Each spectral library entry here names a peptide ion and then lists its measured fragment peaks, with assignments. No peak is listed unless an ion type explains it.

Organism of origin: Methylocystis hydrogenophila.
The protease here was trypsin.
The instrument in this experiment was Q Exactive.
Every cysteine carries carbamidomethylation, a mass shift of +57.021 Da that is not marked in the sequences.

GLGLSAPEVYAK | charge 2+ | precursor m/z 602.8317
84.045 95 immonium E-H2O
84.081 137 immonium K-NH3
86.097 812 immonium L/I
102.055 46 immonium E
129.102 142 y1-H2O
130.086 82 y1-NH3
136.076 117 immonium Y
143.118 999 a2
147.113 179 y1
171.113 463 b2
201.123 64 y2-NH3
218.150 93 y2
227.103 80 int(PE)
228.134 699 b3
240.133 62 int(GLS-H2O)
258.144 79 int(GLS)
313.223 290 a4
326.171 134 int(PEV)
341.220 65 b4
353.692 97 y6^2+
381.213 229 y3
480.281 125 y4
489.234 43 int(PEVY)
560.267 75 int(PEVYA)
593.829 98 precursor-H2O^2+
706.377 629 y6
777.413 258 y7
864.446 904 y8
1034.551 316 y10
Match probability: 99%

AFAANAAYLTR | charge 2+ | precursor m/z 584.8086
86.097 347 immonium L/I
87.056 47 immonium N
115.087 60 int(AA-CO)
120.081 807 immonium F
136.076 88 immonium Y
143.082 71 int(AA)
158.093 48 y1-NH3
175.119 233 y1
186.088 68 int(AN)
191.118 999 a2
219.113 876 b2
257.124 102 int(AAN)
276.166 102 y2
290.150 484 b3
328.161 58 int(AANA)
361.188 47 b4
389.251 91 y3
458.202 106 b5-NH3
552.315 257 y4
623.351 488 y5
694.389 322 y6
791.404 47 y7-NH3
808.431 650 y7
862.439 51 y8-NH3
879.467 562 y8
933.482 58 y9-NH3
950.505 718 y9
Match probability: 99%

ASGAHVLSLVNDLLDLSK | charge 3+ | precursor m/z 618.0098
129.102 68 y1-H2O
147.112 160 y1
173.128 70 int(LS-CO)
199.180 215 int(LL-CO)
201.123 225 int(LS)
202.081 49 int(ND-CO)
227.175 360 int(LL)
230.077 142 int(ND)
234.144 241 y2
342.202 61 int(DLL)
343.163 230 int(NDL)
347.229 261 y3
396.197 50 a5
424.193 169 b5
462.255 355 y4
495.267 80 a6
523.262 243 b6
575.340 580 y5
582.806 56 b12^2+
636.344 239 b7
688.425 417 y6
695.382 60 a8
705.368 484 b8-H2O
723.379 514 b8
803.455 312 y7
818.451 717 b9-H2O
836.466 727 b9
900.462 151 y8-NH3
917.495 999 y8
935.526 247 b10
999.534 73 y9-NH3
1016.550 84 y9
1164.595 63 b12
Match probability: 99%